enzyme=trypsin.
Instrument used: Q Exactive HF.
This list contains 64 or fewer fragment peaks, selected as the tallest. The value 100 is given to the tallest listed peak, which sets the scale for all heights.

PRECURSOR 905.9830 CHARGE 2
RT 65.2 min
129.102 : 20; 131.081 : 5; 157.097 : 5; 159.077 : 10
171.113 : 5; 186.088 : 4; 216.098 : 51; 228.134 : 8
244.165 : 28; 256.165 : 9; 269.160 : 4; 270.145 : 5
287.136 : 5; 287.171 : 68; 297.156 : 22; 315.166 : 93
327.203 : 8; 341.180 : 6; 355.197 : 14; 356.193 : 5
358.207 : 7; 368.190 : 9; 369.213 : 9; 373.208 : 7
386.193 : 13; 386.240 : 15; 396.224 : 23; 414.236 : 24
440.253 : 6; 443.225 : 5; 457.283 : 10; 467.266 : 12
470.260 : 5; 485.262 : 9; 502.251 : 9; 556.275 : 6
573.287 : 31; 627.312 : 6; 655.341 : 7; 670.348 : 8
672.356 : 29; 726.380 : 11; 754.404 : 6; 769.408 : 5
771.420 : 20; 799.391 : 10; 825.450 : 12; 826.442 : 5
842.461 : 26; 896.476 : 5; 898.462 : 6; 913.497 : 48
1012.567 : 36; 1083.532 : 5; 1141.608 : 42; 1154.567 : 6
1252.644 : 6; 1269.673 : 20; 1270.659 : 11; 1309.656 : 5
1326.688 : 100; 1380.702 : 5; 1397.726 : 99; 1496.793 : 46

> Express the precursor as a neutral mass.
In daltons, 1809.951, from (m/z − 1.00728) × 2.

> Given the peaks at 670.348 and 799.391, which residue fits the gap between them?
Gap of 129.043 observed, consistent with residue mass 129.043 for glutamate (E).

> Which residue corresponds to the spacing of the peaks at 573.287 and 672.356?
The difference is 99.069, which corresponds to valine (V), residue mass 99.068.

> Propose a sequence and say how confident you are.
SAGVVAGQEVAAVVAEEPK
Match confidence: 99%

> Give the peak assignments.
m/z 129.102: y1-H2O
m/z 131.081: a2
m/z 157.097: internal GV
m/z 159.077: b2
m/z 171.113: internal VA
m/z 186.088: internal GQ
m/z 216.098: b3
m/z 228.134: internal AGV
m/z 244.165: y2
m/z 256.165: internal GVV
m/z 287.171: a4
m/z 297.156: b4-H2O
m/z 315.166: b4
m/z 327.203: internal AGVV
m/z 355.197: y3-H2O
m/z 356.193: internal VAGQ
m/z 373.208: y3
m/z 386.240: a5
m/z 396.224: b5-H2O
m/z 414.236: b5
m/z 467.266: b6-H2O
m/z 502.251: y4
m/z 573.287: y5
m/z 670.348: b8
m/z 672.356: y6
m/z 754.404: y7-NH3
m/z 771.420: y7
m/z 799.391: b9
m/z 842.461: y8
m/z 896.476: y9-NH3
m/z 898.462: b10
m/z 913.497: y9
m/z 1012.567: y10
m/z 1141.608: y11
m/z 1252.644: y12-NH3
m/z 1269.673: y12
m/z 1309.656: y13-NH3
m/z 1326.688: y13
m/z 1380.702: y14-NH3
m/z 1397.726: y14
m/z 1496.793: y15

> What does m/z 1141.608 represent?
It is y11 at m/z 1141.608: the last 11 residues (EVAAVVAEEPK), charge 1+.